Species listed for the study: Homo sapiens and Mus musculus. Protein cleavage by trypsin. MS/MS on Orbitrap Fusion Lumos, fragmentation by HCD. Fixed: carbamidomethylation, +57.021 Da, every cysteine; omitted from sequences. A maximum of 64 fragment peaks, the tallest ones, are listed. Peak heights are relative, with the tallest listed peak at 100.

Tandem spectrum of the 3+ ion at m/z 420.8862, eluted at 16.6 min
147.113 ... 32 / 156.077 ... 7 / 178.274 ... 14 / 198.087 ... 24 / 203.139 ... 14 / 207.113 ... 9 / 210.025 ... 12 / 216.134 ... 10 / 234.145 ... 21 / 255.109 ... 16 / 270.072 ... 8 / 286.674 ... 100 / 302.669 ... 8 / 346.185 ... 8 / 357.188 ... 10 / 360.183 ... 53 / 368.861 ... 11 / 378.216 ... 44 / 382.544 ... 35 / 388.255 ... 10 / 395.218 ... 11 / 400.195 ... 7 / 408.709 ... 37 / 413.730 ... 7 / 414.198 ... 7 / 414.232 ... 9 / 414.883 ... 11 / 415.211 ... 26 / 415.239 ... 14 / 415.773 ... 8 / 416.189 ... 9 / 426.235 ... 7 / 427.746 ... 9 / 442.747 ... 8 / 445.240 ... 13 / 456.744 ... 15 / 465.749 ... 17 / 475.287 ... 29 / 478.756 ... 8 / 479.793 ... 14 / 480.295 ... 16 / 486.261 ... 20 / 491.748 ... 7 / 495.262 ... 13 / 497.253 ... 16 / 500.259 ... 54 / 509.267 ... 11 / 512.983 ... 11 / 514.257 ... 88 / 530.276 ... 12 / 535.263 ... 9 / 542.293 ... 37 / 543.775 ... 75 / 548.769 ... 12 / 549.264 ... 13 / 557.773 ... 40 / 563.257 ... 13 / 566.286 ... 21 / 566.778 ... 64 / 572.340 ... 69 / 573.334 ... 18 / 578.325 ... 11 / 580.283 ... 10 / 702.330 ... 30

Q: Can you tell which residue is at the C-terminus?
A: Lysine, written K.

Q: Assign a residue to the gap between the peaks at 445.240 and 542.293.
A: The two peaks differ by 97.053; this matches proline (P), residue mass 97.053.

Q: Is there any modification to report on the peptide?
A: No modifications to list.

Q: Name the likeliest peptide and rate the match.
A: DRSGFRPPNSK
Confidence: confident
Alternatives: none found

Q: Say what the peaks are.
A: {"y1+": 147.113, "y2-H2O+": 216.134, "y2+": 234.145, "b2-NH3+": 255.109, "b6++": 360.183, "y10+++": 382.544, "b7-NH3++": 400.195, "b7++": 408.709, "y7-H2O++": 414.232, "prec-H2O+++": 414.883, "prec-NH3+++": 415.211, "b4+": 416.189, "y4+": 445.240, "y9-H2O++": 486.261, "y9++": 495.262, "b9++": 514.257, "a5+": 535.263, "y5+": 542.293, "b10-H2O++": 548.769, "b10-NH3++": 549.264, "b10++": 557.773, "b5+": 563.257, "b6-NH3+": 702.330}